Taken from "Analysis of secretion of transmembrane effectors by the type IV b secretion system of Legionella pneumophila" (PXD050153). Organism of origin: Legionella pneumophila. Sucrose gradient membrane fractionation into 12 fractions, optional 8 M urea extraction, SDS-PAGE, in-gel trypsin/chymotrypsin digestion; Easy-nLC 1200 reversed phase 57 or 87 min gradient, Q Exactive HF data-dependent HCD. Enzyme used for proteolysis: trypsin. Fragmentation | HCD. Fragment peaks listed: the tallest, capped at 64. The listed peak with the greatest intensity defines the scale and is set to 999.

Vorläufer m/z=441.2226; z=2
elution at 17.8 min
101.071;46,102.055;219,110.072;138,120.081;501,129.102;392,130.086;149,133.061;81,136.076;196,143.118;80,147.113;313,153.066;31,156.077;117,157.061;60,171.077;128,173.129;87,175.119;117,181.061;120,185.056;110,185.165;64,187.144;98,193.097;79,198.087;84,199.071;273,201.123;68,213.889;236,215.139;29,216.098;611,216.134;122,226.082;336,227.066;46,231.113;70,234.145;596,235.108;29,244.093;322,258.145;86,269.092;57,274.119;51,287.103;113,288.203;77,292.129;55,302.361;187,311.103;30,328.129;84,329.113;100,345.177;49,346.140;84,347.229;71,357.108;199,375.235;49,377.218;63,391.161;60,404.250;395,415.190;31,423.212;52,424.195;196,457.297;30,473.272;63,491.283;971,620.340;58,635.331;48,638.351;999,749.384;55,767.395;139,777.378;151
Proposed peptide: NQ(+0.98)FSGLSK (prob. 0.80); alternatively N(+0.98)QFSGLSK (prob. 0.15)
The peaks do not settle the modification site.
Labelled peaks (top candidate): 120.081 [imm. F], 129.102 [y1-H2O], 130.086 [y1-NH3], 147.113 [y1], 173.129 [internal LS-CO], 201.123 [internal LS], 216.098 [a2], 216.134 [y2-H2O], 226.082 [b2-H2O], 227.066 [b2-NH3], 234.145 [y2], 235.108 [internal FS], 244.093 [b2], 258.145 [internal SGL], 274.119 [internal FSG-H2O], 292.129 [internal FSG], 345.177 [internal SGLS], 347.229 [y3], 391.161 [b3], 404.250 [y4], 473.272 [y5-H2O], 491.283 [y5], 620.340 [y6-H2O], 638.351 [y6], 749.384 [y7-H2O], 767.395 [y7]